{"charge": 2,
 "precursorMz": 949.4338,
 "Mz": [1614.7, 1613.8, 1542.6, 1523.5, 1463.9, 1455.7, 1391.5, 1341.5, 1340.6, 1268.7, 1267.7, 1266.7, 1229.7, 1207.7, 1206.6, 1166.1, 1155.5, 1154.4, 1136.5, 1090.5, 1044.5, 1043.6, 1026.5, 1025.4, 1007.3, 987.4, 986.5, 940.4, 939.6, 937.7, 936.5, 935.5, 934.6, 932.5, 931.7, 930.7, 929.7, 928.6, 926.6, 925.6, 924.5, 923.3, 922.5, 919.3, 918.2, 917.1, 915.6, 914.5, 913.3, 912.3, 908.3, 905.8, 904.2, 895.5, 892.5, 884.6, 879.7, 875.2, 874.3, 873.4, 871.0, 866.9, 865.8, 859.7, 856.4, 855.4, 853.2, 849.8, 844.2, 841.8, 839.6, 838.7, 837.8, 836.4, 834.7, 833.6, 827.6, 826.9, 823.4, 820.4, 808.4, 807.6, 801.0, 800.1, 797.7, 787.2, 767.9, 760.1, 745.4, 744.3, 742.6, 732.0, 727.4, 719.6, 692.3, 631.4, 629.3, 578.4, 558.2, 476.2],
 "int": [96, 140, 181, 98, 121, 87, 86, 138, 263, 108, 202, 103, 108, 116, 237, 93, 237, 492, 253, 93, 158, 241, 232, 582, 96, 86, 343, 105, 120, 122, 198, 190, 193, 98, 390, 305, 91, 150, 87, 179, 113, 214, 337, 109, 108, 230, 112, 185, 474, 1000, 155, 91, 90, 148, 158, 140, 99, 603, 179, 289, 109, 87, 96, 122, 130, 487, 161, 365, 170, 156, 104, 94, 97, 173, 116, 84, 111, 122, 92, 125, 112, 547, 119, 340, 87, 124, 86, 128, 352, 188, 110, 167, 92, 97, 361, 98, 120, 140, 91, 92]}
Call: LLESDWEIGYNAMNDK
Estimated confidence: 99%
Modified residues: none; Precursor mass error: -1.8 ppm; Matched intensity: 38%; Cleavages seen: 9 of 15; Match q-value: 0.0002; Observed mass: 1896.853 Da
Ions assigned: y6 at 692.3, y7 at 855.4, y8 at 912.3, y9 at 1025.4, y10 at 1154.4, y11 at 1340.6, y12 at 1455.7, y13 at 1542.6, y14²⁺ at 836.4, b5 at 558.2, b6 at 744.3, b7 at 873.4, b8 at 986.5, b9 at 1043.6, b10 at 1206.6, y10-H2O at 1136.5, y7 13C at 856.4, b7 13C at 874.3, y8 13C at 913.3, b8 13C at 987.4, y9 13C at 1026.5, b9 13C at 1044.5, y10 13C at 1155.5, b10 13C at 1207.7, y11 13C at 1341.5

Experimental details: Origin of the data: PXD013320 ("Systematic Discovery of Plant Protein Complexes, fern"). Sample organism: Ceratopteris richardii. Conditions of this sample: run type: fraction series; material: frond extract; extract: native extract, size exclusion chromatography. Peptides were generated by digestion with trypsin. Acquired on Orbitrap Fusion. Fragments were measured at unit resolution, so match them within 0.5 m/z.